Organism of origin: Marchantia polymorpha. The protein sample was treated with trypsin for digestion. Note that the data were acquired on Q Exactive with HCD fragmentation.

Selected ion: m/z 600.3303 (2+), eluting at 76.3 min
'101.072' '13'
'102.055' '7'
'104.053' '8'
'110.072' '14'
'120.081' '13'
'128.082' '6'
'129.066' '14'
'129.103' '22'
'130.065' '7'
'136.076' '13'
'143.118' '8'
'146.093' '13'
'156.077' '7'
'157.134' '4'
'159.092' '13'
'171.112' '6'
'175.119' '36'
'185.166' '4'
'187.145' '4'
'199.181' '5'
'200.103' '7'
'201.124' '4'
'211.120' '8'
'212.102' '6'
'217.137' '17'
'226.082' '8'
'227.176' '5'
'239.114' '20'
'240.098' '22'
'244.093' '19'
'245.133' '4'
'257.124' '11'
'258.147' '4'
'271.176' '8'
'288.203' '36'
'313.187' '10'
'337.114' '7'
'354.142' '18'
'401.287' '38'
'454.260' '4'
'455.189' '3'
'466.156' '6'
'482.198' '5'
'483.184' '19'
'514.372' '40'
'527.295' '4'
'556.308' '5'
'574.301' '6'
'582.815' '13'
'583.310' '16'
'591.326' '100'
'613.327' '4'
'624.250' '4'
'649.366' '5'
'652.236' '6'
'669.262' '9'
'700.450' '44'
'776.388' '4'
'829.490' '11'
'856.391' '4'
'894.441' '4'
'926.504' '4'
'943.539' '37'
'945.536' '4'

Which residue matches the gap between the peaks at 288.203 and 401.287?
The spacing of 113.084 matches leucine or isoleucine (L/I), whose residue mass is 113.084.

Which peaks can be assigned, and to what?
a1 at 101.072; E immonium at 102.055; W immonium at 159.092; y1 at 175.119; internal-LI-CO at 199.181; internal-NE-H2O at 226.082; internal-LI at 227.176; b2-H2O at 239.114; b2-NH3 at 240.098; internal-NE at 244.093; b2 at 257.124; y2-NH3 at 271.176; y2 at 288.203; b3-NH3 at 354.142; y3 at 401.287; b4-H2O at 482.198; b4-NH3 at 483.184; y4 at 514.372; y8-H2O++ at 527.295; precursor-H2O++ at 591.326; b5-NH3 at 669.262; y5 at 700.450; y6 at 829.490; b7-H2O at 894.441; y7-NH3 at 926.504; y7 at 943.539

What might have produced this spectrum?
* QQNEWLILR: 0.99

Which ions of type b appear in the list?
b2.

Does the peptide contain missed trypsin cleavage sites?
Missed cleavages: none.

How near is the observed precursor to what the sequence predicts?
The computed m/z is 600.3302; the error is therefore +0.2 ppm.

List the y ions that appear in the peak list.
y1, y2, y3, y4, y5, y6 and y7.